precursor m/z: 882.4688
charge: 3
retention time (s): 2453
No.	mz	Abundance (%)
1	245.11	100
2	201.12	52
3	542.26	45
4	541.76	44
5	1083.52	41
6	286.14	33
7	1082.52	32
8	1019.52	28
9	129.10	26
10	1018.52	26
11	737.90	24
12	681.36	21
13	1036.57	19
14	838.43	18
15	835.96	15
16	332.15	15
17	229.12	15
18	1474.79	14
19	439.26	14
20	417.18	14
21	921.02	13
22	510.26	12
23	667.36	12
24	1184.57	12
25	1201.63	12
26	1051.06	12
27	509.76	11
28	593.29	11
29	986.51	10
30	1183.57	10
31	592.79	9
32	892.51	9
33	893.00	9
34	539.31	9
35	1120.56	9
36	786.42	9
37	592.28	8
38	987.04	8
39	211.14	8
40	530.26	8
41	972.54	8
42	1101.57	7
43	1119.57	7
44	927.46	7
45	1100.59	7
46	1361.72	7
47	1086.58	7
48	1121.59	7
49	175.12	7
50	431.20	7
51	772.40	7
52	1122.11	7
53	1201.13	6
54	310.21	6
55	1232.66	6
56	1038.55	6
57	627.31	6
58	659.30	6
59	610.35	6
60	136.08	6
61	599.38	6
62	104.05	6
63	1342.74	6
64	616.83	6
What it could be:
- KLENDRYTLVELPVLGMEVNSPE (confidence 90%)
PTMs: none
Chemical formula: C116H189N29O39S
Calculated mass: 2644.3418 Da
Precursor mass error: +16.1 ppm
Bond coverage: 11 of 22
From protein: Uncharacterized protein MMP0618 (MMP0618, P0CW49)
Position in protein: 87-109
Measured neutral mass: 2644.385 Da
Assignments: {"245.11": "y2+", "332.15": "y3+", "1232.66": "b10+", "616.83": "b10++", "1361.72": "b11+", "681.36": "b11++", "1474.79": "b12+", "737.90": "b12++", "786.42": "b13++", "835.96": "b14++", "892.51": "b15++", "921.02": "b16++", "1051.06": "b18++", "1100.59": "b19++", "1201.13": "b21++", "310.21": "internal LPV", "431.20": "internal LGME", "439.26": "internal VELP", "104.05": "imm M", "136.08": "imm Y", "1201.63": "b21++ isotope"}
Likely co-fragmented peptide: DIGMLELAEKAGIKYPLIDVAVTPM[Oxidation]GNGAGHAVR (4+, m/z 881.47): y1+ 175.12, b2+ 229.12, b3+ 286.14, b4+ 417.18, b5+ 530.26, y7+ 667.36, y9+ 838.43, y11+ 1082.52, y12+ 1183.57

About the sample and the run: Species listed for the study: Nitratidesulfovibrio vulgaris str. Hildenborough and Methanococcus maripaludis S2. Conditions of this sample: treatment: monoculture; material: whole cells; medium: CCMA medium, anaerobic, 37 °C; time: stationary phase. The proteins had been digested by trypsin. Which instrument and fragmentation? Orbitrap Exploris 480 and HCD.